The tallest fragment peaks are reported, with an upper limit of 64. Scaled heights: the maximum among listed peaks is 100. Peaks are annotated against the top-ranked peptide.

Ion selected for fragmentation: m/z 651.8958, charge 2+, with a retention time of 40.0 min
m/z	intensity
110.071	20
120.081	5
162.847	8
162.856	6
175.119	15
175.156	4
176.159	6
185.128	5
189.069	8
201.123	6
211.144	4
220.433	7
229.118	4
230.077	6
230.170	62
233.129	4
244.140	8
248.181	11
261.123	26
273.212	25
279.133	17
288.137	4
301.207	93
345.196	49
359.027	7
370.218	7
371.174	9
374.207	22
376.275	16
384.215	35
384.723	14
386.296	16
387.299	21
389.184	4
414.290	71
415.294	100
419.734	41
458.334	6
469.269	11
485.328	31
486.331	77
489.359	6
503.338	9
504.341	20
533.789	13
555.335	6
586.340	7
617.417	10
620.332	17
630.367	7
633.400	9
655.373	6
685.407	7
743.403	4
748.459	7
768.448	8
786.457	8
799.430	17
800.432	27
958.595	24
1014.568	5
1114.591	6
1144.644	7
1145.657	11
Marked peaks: cleaved tag at 230.170 | b1+ at 345.196 | y7+ at 958.595 | y1+ at 376.275 | y4+ at 617.417 | y5+ at 748.459 | y2+ at 489.359 | b3+ at 555.335 | b5+ at 743.403
Best candidate: [TMT6plex]-DPLMGAIK[TMT6plex] (high, 90%)
Modified residues: a TMT 6/10/11-plex tag on the N-terminus and a TMT 6/10/11-plex tag on K8
Formula: C53[13C]8H105N11[15N]2O15S
Error: -1.0 ppm
Matched intensity: 16%
Bonds covered: 6 of 7
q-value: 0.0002
Taxon: Oceanidesulfovibrio marinus
Stretches of unproven order: P2-L3

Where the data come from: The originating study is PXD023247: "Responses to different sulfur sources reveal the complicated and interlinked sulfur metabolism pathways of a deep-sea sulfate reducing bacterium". The sample comes from Oceanidesulfovibrio marinus. Sample details: run type: fraction series; strain: CS1; material: cells. The digesting enzyme was trypsin. Mass spectrometer: Q Exactive Plus. Fragmentation method: HCD.